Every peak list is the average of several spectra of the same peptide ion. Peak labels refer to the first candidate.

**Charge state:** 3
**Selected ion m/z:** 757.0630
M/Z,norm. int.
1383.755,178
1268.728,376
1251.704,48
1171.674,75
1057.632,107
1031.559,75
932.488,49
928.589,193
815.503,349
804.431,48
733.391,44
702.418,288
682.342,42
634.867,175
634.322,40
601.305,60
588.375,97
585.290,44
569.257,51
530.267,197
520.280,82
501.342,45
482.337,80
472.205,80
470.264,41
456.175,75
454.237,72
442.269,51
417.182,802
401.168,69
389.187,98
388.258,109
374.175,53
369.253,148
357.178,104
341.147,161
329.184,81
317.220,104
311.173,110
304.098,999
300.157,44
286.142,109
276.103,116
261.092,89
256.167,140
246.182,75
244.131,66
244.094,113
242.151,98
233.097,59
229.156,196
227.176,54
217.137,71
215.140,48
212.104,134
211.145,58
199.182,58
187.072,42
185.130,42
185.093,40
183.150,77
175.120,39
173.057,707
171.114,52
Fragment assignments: 171.114: internal-GI; 173.057: b1; 185.130: internal-IA; 187.072: internal-AD; 199.182: internal-LI-CO; 212.104: internal-PN; 227.176: internal-LI; 229.156: y2-NH3; 242.151: internal-AAV; 244.094: internal-NE; 246.182: y2; 256.167: internal-LAA; 276.103: a2; 286.142: internal-DGI; 300.157: internal-IAD; 304.098: b2; 317.220: y3; 341.147: internal-PNE; 357.178: internal-NEL; 388.258: y4; 389.187: a3; 401.168: internal-DGID; 417.182: b3; 454.237: internal-PNEL; 456.175: internal-DPNE; 470.264: internal-NELL; 501.342: y5; 530.267: b4; 588.375: y6; 601.305: b5; 634.867: y12 2+; 702.418: y7; 815.503: y8; 928.589: y9; 1057.632: y10; 1171.674: y11; 1251.704: y12-NH3; 1268.728: y12; 1383.755: y13
Best match: (carb)-EMLIADGIDPNELLNSLAAVK - confident
Modifications: carbamylation on the N-terminus
Share of listed intensity explained: 81%
Backbone bonds with an ion: 17 of 20
From protein: DNA-binding protein H-NS (hns, P0ACF8)
Position in protein: 63-83
Protein's organism: Escherichia coli
Residues whose order the peaks leave open: D6-I8, V20-K21

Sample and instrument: The biological source of the sample is Escherichia coli. Fragmentation by HCD.